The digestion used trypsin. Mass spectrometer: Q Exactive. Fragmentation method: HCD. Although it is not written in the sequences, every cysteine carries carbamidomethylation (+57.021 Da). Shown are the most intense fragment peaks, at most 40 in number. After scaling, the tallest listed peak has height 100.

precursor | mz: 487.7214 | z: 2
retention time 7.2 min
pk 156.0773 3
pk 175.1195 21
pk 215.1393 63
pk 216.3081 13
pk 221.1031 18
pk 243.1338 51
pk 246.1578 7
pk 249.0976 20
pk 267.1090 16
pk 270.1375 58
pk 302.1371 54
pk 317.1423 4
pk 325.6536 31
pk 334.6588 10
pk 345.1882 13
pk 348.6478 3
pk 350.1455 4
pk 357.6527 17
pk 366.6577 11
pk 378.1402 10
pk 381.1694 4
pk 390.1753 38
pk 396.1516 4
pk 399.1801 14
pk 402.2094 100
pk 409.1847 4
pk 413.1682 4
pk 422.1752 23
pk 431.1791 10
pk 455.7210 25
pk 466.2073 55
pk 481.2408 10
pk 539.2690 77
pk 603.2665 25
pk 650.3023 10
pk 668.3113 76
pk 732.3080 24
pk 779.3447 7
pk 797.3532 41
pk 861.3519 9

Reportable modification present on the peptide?
Yes, oxidation on M7.

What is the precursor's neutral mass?
The calculation (m/z − 1.00728) × 2 returns 973.428 Da.

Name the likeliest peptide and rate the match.
IEEHGSM(ox)R
ID confidence: 99%

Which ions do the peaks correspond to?
402.2094: y(4)-64
539.2690: y(5)-64
668.3113: y(6)-64
215.1393: a(2)
270.1375: y(5)-64(2+)
466.2073: y(4)
302.1371: y(5)(2+)
243.1338: b(2)
797.3532: y(7)-64
455.7210: prec-64(2+)
603.2665: y(5)
732.3080: y(6)
422.1752: y(7)-18(2+)
175.1195: y(1)
357.6527: y(6)-18(2+)
399.1801: y(7)-64(2+)
345.1882: y(3)-64
366.6577: y(6)(2+)
334.6588: y(6)-64(2+)
431.1791: y(7)(2+)
378.1402: internal-EEH-18
861.3519: y(7)
409.1847: y(3)
396.1516: internal-EEH

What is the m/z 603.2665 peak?
m/z 603.2665 = y(5); the last 5 residues (HGSMR), charge 1+.

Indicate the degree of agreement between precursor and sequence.
From the calculated m/z, 487.7216, an error of -0.5 ppm follows.